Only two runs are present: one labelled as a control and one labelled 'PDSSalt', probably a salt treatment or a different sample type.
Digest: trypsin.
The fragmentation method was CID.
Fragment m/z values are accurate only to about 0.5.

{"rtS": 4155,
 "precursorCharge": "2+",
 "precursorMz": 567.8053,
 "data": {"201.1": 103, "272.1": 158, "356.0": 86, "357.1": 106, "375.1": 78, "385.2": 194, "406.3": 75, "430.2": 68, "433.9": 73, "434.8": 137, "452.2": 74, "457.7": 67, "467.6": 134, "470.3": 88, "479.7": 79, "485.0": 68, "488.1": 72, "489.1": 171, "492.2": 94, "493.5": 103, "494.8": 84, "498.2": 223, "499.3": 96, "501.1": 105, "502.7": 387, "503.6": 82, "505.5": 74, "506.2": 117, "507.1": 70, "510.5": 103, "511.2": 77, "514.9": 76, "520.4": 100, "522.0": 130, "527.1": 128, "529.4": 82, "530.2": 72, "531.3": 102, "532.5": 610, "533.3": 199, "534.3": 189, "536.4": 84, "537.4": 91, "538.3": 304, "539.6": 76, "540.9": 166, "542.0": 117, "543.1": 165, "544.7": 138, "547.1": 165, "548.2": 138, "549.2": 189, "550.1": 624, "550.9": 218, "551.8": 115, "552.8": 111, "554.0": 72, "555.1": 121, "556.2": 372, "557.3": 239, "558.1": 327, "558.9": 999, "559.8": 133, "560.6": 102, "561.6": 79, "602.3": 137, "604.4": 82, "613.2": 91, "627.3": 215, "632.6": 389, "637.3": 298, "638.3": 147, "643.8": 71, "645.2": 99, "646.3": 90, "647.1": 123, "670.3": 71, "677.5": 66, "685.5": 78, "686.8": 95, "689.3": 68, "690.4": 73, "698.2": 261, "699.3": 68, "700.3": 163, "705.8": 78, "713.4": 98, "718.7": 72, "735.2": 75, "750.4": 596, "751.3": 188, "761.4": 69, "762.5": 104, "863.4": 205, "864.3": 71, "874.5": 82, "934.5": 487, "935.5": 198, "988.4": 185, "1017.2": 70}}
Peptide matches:
* AEALLDDFLK (0.99)
PTMs: none
Mass error: -0.7 ppm
Explained intensity: 31%
Backbone bonds with an ion: 7 of 9
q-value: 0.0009
Measured neutral mass: 1133.596 Da
Fragment assignments: y(5) at 637.3, y(6) at 750.4, y(7) at 863.4, y(8) at 934.5, y(9)++ at 532.5, b(2) at 201.1, b(3) at 272.1, b(4) at 385.2, b(5) at 498.2, b(6) at 613.2, b(9) at 988.4, prec-H2O++ at 558.9, b(5) iso1 at 499.3, y(5) iso1 at 638.3, y(6) iso1 at 751.3, y(7) iso1 at 864.3, y(8) iso1 at 935.5